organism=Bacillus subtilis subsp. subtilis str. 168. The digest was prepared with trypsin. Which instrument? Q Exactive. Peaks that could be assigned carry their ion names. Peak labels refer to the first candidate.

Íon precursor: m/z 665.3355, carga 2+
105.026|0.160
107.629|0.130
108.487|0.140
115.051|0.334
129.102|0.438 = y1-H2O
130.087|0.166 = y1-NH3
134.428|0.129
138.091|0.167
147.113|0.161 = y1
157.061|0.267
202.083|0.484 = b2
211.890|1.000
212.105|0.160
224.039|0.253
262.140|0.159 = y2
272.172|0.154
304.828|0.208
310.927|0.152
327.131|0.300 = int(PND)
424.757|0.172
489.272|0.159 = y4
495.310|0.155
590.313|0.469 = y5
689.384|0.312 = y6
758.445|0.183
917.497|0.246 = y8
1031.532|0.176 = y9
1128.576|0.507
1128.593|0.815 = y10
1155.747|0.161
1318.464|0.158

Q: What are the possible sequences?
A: SNPNDLVTNIDK
Match confidence: very high

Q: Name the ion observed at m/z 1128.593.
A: The signal at m/z 1128.593 is annotated y10: the last 10 residues (PNDLVTNIDK), charge 1+.

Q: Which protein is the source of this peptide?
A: Inositol-1-monophosphatase (suhB, Q45499), residues 36 to 47.

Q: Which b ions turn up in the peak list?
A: b2.

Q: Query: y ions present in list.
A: y1, y2, y4, y5, y6, y8, y9 and y10.